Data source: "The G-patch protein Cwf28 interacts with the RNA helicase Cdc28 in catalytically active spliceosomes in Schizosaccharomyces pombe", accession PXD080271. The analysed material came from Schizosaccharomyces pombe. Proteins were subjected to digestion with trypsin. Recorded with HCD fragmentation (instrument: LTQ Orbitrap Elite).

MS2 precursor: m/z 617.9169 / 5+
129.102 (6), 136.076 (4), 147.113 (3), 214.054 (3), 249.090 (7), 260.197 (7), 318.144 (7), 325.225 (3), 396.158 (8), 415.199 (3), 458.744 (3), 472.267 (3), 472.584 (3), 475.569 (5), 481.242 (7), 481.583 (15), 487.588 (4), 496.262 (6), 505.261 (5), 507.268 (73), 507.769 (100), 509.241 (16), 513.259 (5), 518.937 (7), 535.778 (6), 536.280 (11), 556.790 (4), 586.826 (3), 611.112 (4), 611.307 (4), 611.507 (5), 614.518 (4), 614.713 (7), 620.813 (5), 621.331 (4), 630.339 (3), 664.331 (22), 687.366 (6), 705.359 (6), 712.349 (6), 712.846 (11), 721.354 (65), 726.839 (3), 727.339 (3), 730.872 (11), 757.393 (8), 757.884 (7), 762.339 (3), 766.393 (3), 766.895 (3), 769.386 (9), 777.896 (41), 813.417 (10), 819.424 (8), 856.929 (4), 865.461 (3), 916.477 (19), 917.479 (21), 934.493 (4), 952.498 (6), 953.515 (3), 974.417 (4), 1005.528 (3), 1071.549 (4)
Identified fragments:
y12++: 721.354
y13++: 777.896
y11++: 664.331
b4+: 509.241
b13++: 730.872
y12-NH3++: 712.846
y14++: 813.417
y13-NH3++: 769.386
b14-H2O++: 757.393
b3+: 396.158
b2+: 249.090
p-NH3^5 isotope: 614.713
b14-NH3++: 757.884
y12+++: 481.242
y13+++: 518.937
y1-H2O+: 129.102
y12-H2O++: 712.349
b6+: 705.359
b12++: 687.366
y10++: 620.813
y15++: 856.929
b11-H2O++: 621.331
y9++: 556.790
p-NH3^5: 614.518
internal PVK: 325.225
y1+: 147.113
b11++: 630.339
b14++ isotope: 766.895
b14++: 766.393
b10++: 586.826
Hits:
  TM[Oxidation]FLPVKPLESNSALNSQNEHTEVQKK: 99%
Modified residues: oxidation on M2; Bond coverage: 14 of 26; Protein: Pre-mRNA-splicing factor cwf28 (cwf28, O43031); Location: 248-274; Precursor neutral mass: 3084.548 Da